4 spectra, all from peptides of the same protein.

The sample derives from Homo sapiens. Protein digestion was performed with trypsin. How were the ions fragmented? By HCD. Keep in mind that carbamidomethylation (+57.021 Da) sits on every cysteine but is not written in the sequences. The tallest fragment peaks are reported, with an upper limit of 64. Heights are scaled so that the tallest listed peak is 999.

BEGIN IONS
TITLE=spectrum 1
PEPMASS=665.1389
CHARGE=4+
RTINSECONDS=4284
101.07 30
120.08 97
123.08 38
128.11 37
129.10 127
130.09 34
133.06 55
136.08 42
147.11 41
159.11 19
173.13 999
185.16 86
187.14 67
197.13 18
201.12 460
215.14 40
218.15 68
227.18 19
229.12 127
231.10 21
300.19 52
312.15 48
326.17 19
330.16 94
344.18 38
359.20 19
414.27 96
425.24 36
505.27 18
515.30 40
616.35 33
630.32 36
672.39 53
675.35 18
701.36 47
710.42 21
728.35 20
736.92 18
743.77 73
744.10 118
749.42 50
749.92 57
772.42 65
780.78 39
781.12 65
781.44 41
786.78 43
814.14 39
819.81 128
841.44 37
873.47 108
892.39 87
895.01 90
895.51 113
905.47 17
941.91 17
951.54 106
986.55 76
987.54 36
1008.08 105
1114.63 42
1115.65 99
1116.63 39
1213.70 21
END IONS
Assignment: SIVETILIYKHFVKLTTEQPVAK
Confidence: almost certain, 99%
Peak annotations: 147.11 y1, 218.15 y2, 159.11 y3²⁺, 414.27 y4, 772.42 y7, 873.47 y8, 986.55 y9, 1114.63 y10, 1213.70 y11, 749.42 y13²⁺, 895.01 y15²⁺, 951.54 y16²⁺, 1008.08 y17²⁺, 672.39 y17³⁺, 743.77 y19³⁺, 786.78 y20³⁺, 819.81 y21³⁺, 201.12 b2, 300.19 b3, 515.30 b13³⁺, 781.12 b20³⁺, 814.14 b21³⁺, 129.10 y1-H2O, 130.09 y1-NH3, 173.13 a2, 187.14 internal-TI-CO, 197.13 internal-PV, 215.14 internal-TI, 227.18 internal-IL, 229.12 internal-VE, 231.10 internal-ET, 312.15 internal-VET-H2O, 326.17 internal-ETI-H2O, 330.16 internal-VET, 344.18 internal-ETI, 101.07 imm(Q), 120.08 imm(F), 136.08 imm(Y), 744.10 y19³⁺ M+1, 749.92 y13²⁺ M+1, 895.51 y15²⁺ M+1

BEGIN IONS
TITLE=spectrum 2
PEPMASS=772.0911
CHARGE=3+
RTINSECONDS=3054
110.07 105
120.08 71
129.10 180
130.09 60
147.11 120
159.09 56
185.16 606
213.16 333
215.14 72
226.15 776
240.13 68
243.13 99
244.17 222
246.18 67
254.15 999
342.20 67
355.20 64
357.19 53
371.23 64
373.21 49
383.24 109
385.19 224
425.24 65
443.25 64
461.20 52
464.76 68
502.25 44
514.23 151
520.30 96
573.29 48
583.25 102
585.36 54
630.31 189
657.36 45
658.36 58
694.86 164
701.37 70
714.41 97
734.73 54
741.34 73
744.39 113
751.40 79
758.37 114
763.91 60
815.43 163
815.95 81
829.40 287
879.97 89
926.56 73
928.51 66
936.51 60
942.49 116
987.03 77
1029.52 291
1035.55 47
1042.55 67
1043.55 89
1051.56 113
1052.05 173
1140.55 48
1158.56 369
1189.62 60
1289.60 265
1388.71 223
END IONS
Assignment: LVETLEKLPTFDLASHHHVK
Confidence: almost certain, 99%
Peak annotations: 147.11 y1, 246.18 y2, 383.24 y3, 520.30 y4, 657.36 y5, 744.39 y6, 815.43 y7, 928.51 y8, 464.76 y8²⁺, 1043.55 y9, 1388.71 y12, 694.86 y12²⁺, 751.40 y13²⁺, 879.97 y15²⁺, 936.51 y16²⁺, 987.03 y17²⁺, 658.36 y17³⁺, 1051.56 y18²⁺, 701.37 y18³⁺, 213.16 b2, 342.20 b3, 443.25 b4, 926.56 b8, 129.10 y1-H2O, 130.09 y1-NH3, 1042.55 y18-H2O²⁺, 425.24 b4-H2O, 185.16 a2, 371.23 internal-LEK, 461.20 internal-PTFD, 110.07 imm(H), 120.08 imm(F), 1052.05 y18²⁺ M+1

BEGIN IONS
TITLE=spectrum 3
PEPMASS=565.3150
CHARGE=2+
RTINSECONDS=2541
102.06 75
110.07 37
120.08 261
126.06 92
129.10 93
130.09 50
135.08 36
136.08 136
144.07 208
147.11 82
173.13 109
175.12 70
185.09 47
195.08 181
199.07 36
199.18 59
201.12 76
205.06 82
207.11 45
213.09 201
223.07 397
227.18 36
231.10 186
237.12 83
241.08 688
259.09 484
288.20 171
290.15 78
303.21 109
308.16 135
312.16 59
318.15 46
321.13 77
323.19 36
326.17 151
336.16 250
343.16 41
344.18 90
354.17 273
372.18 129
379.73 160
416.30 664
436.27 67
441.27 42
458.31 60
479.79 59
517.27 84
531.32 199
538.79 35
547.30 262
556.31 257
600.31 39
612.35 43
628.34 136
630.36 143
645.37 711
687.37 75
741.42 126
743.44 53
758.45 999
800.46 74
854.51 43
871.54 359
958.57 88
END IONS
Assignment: [Acetyl]-ESILNDIRK
Confidence: almost certain, 99%
Peak annotations: 147.11 y1, 303.21 y2, 416.30 y3, 531.32 y4, 645.37 y5, 323.19 y5²⁺, 758.45 y6, 379.73 y6²⁺, 871.54 y7, 436.27 y7²⁺, 958.57 y8, 479.79 y8²⁺, 259.09 b2, 372.18 b3, 129.10 y1-H2O, 130.09 y1-NH3, 628.34 y5-NH3, 741.42 y6-NH3, 854.51 y7-NH3, 241.08 b2-H2O, 354.17 b3-H2O, 144.07 a1, 231.10 a2, 344.18 a3, 556.31 p-H2O²⁺, 173.13 internal-SI-CO, 199.18 internal-IL-CO, 201.12 internal-SI, 227.18 internal-IL, 343.16 internal-LND, 102.06 imm(E)

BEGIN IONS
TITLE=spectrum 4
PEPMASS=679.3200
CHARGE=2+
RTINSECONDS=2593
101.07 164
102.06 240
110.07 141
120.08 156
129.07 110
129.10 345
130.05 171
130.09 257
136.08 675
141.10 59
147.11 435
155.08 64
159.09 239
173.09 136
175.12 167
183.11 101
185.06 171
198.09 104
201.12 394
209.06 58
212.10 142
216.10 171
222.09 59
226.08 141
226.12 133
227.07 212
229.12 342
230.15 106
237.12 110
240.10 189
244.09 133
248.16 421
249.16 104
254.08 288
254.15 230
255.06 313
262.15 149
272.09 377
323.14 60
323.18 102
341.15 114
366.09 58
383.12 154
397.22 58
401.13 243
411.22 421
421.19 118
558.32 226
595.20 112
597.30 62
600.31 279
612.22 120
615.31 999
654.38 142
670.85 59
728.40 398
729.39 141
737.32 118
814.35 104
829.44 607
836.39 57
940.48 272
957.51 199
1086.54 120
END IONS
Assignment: [Acetyl]-DNEQTIGFYTK
Confidence: almost certain, 99%
Peak annotations: 147.11 y1, 248.16 y2, 411.22 y3, 615.31 y5, 728.40 y6, 829.44 y7, 957.51 y8, 272.09 b2, 401.13 b3, 129.10 y1-H2O, 130.09 y1-NH3, 230.15 y2-H2O, 597.30 y5-H2O, 940.48 y8-NH3, 254.08 b2-H2O, 255.06 b2-NH3, 383.12 b3-H2O, 612.22 b5-H2O, 130.05 a1, 244.09 a2, 101.07 imm(Q), 102.06 imm(E), 120.08 imm(F), 136.08 imm(Y)

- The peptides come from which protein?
  Mitogen-activated protein kinase kinase kinase 5 (MAP3K5, Q99683).

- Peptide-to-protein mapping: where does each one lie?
  ESILNDIRK (274-282), LVETLEKLPTFDLASHHHVK (333-352), SIVETILIYKHFVKLTTEQPVAK (513-535), DNEQTIGFYTK (775-785).

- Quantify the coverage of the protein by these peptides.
  Coverage by residue: 63 of 1374 (5%).